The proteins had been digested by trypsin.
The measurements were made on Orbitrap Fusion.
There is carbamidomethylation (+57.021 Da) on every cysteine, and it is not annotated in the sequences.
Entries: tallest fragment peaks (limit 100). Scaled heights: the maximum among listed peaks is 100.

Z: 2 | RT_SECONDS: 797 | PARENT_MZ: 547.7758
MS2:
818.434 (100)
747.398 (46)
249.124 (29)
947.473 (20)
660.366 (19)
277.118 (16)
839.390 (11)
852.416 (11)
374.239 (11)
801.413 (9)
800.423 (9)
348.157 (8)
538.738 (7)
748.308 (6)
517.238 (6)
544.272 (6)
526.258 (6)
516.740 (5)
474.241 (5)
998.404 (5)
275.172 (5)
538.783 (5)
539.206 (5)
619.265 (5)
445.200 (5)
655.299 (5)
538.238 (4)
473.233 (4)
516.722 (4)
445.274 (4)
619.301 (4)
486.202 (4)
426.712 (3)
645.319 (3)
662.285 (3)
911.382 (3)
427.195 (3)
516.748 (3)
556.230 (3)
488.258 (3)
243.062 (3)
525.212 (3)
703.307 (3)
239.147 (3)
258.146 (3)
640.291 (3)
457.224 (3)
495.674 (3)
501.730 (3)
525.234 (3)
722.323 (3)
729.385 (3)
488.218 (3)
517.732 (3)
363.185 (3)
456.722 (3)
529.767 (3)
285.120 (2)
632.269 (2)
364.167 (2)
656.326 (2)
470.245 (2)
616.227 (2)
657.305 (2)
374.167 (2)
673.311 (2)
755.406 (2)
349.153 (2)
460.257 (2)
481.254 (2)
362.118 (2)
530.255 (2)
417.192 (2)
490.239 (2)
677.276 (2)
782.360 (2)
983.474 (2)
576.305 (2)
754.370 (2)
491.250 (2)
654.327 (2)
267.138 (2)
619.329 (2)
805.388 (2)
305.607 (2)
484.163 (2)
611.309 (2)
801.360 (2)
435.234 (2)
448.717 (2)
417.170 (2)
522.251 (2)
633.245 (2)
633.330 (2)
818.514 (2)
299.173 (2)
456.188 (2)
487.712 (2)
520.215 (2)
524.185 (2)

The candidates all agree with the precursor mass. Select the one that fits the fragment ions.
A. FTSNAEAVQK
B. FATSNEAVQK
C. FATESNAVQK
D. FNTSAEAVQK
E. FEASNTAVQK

(E)

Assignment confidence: confident
Peak labels: 249.124 a2 | 258.146 y2-NH3 | 275.172 y2 | 277.118 b2 | 299.173 int AVQ | 348.157 b3 | 374.167 int ASNT | 374.239 y3 | 417.170 b4-H2O | 445.274 y4 | 474.241 y9++ | 632.269 b6-H2O | 633.245 b6-NH3 | 660.366 y6 | 703.307 b7-H2O | 729.385 y7-H2O | 747.398 y7 | 800.423 y8-H2O | 801.413 y8-NH3 | 818.434 y8 | 947.473 y9